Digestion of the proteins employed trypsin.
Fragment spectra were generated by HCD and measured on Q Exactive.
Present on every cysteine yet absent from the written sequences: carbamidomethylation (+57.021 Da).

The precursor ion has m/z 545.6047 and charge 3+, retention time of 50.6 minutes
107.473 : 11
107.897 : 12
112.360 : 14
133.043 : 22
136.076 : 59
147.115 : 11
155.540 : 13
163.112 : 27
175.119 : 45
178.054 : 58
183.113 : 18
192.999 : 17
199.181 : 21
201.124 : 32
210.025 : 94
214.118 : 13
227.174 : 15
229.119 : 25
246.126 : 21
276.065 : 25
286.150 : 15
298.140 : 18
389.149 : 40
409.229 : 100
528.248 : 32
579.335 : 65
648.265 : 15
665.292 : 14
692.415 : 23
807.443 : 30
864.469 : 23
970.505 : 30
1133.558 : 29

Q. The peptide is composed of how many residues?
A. Residue count: 13.

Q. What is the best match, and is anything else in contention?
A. LDCLYYDLGLPHR
Certainty: 0.99
Alternatives: none

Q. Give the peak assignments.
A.
mz,ion
133.043,immonium C(cam)
136.076,immonium Y
175.119,y1
201.124,a2
229.119,b2
276.065,int DC
389.149,b3
409.229,y3
579.335,y5
665.292,b5
692.415,y6
807.443,y7
970.505,y8
1133.558,y9

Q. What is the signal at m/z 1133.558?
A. For m/z 1133.558, the assignment is y9: the last 9 residues (YYDLGLPHR), charge 1+.